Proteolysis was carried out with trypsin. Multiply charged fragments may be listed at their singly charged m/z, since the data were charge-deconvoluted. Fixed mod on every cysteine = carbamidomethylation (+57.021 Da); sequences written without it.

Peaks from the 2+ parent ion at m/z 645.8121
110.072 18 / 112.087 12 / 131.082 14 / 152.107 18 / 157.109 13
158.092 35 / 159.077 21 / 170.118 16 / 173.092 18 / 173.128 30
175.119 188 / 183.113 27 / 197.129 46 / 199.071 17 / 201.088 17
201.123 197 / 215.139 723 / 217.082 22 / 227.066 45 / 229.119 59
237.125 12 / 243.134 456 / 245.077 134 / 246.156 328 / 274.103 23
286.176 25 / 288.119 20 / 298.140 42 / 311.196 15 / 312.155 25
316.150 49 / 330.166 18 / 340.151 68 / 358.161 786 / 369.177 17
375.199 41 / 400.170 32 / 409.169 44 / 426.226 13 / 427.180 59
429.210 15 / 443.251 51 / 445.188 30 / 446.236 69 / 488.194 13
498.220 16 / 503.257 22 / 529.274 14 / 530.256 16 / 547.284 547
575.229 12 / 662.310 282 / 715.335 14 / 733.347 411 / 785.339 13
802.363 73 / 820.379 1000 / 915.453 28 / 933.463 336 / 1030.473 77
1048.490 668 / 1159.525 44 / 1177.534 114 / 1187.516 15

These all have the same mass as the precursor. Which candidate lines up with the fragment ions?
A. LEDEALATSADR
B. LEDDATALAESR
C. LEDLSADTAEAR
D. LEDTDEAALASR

The answer is C.

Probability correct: 0.99
Assignments: 175.119 -> y1+, 246.156 -> y2+, 375.199 -> y3+, 446.236 -> y4+, 547.284 -> y5+, 662.310 -> y6+, 733.347 -> y7+, 820.379 -> y8+, 933.463 -> y9+, 1048.490 -> y10+, 1177.534 -> y11+, 243.134 -> b2+, 358.161 -> b3+, 157.109 -> y1-H2O+, 158.092 -> y1-NH3+, 429.210 -> y4-NH3+, 529.274 -> y5-H2O+, 530.256 -> y5-NH3+, 715.335 -> y7-H2O+, 802.363 -> y8-H2O+, 915.453 -> y9-H2O+, 1030.473 -> y10-H2O+, 1159.525 -> y11-H2O+, 340.151 -> b3-H2O+, 215.139 -> a2+, 330.166 -> a3+, 131.082 -> int SA-CO, 159.077 -> int SA, 173.092 -> int TA, 173.128 -> int LS-CO, 183.113 -> int LS-H2O, 199.071 -> int DT-H2O, 201.088 -> int AE, 201.123 -> int LS, 217.082 -> int DT, 227.066 -> int ED-H2O, 229.119 -> int DL, 245.077 -> int ED, 274.103 -> int SAD, 288.119 -> int ADT, 298.140 -> int DLS-H2O, 316.150 -> int DLS, 112.087 -> immonium R-NH3